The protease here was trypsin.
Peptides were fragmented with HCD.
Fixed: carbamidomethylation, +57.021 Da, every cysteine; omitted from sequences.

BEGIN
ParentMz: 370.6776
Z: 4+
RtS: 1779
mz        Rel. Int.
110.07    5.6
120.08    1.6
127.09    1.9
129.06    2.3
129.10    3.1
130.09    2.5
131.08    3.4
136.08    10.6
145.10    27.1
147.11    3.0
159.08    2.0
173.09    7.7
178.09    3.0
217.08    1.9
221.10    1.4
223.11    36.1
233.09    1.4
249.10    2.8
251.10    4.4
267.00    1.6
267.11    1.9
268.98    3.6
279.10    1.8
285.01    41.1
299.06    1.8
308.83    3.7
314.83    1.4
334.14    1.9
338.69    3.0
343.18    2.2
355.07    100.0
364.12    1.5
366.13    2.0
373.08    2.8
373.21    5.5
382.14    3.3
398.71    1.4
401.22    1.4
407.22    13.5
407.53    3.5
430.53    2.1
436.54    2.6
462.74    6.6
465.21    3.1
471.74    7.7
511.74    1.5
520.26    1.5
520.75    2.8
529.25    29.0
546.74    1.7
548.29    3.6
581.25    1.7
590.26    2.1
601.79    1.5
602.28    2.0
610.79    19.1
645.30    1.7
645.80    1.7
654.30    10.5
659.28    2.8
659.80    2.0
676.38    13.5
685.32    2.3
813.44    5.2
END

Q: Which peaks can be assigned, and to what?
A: 147.11 -> y1, 373.21 -> y3, 676.38 -> y5, 338.69 -> y5++, 813.44 -> y6, 407.22 -> y6++, 471.74 -> y7++, 314.83 -> y7+++, 529.25 -> y8++, 610.79 -> y9++, 407.53 -> y9+++, 654.30 -> y10++, 436.54 -> y10+++, 173.09 -> b2, 129.10 -> y1-H2O, 130.09 -> y1-NH3, 398.71 -> y6-NH3++, 462.74 -> y7-H2O++, 520.26 -> y8-H2O++, 520.75 -> y8-NH3++, 601.79 -> y9-H2O++, 645.30 -> y10-H2O++, 645.80 -> y10-NH3++, 145.10 -> a2, 131.08 -> internal-AS-CO, 159.08 -> internal-AS, 223.11 -> internal-SY-CO, 233.09 -> internal-SY-H2O, 249.10 -> internal-EH-H2O, 251.10 -> internal-SY, 267.11 -> internal-EH, 279.10 -> internal-YD, 364.12 -> internal-DEH-H2O, 366.13 -> internal-SYD, 382.14 -> internal-DEH, 110.07 -> imm H, 120.08 -> imm F, 136.08 -> imm Y, 602.28 -> y9-H2O++ iso1

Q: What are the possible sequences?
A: TASYDEHFRPEK 0.99

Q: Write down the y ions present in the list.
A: y1, y3, y5, y6, y7, y8, y9 and y10.

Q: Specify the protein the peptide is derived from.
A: Protein FAM228A (FAM228A, Q86W67), residues 6 to 17.

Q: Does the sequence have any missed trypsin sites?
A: Missed cleavages: none.

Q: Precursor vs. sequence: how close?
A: From the calculated m/z, 370.6770, an error of +1.5 ppm follows.